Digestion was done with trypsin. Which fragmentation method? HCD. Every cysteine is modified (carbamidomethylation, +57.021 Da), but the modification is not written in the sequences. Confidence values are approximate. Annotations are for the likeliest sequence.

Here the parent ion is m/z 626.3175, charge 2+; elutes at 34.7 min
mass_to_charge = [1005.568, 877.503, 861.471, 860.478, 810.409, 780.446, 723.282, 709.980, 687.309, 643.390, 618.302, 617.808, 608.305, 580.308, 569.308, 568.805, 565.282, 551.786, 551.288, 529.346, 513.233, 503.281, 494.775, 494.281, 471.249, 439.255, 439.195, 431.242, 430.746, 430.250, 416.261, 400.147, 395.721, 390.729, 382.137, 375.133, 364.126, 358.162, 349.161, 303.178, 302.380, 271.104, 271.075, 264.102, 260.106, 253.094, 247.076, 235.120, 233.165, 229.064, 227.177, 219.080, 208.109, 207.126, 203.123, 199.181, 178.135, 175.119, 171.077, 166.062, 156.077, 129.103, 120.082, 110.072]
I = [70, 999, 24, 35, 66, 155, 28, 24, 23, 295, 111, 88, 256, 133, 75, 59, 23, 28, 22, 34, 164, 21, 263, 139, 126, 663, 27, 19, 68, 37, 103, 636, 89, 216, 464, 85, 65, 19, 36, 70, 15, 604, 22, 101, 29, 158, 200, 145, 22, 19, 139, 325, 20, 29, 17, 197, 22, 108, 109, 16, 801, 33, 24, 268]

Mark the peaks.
[(175.119, "y1 +R"), (303.178, "y2 +Q"), (416.261, "y3 +L"), (529.346, "y4 +I"), (643.390, "y5 +N"), (780.446, "y6 +H"), (390.729, "y6 2+"), (877.503, "y7 +P"), (439.255, "y7 2+"), (1005.568, "y8 +Q"), (503.281, "y8 2+"), (568.805, "y9 2+ +M"), (247.076, "b2 +DM"), (375.133, "b3 +Q"), (723.282, "b6 +PHN"), (860.478, "y7-NH3"), (430.746, "y7-NH3 2+"), (494.775, "y8-NH3 2+"), (229.064, "b2-H2O"), (219.080, "a2"), (617.808, "p-NH3 2+"), (199.181, "internal IL-CO"), (207.126, "internal PH-CO"), (227.177, "internal IL"), (235.120, "internal PH"), (260.106, "internal MQ"), (349.161, "internal PHN"), (110.072, "immonium H"), (569.308, "y9 2+ isotope")]

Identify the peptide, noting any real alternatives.
DMQPHNILQR (confident, 99%)

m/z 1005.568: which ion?
At m/z 1005.568 the ion is y8, which denotes the last 8 residues (QPHNILQR), charge 1+.

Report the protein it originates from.
Nuclear receptor-interacting protein 3 (NRIP3, Q9NQ35), residues 57 to 66.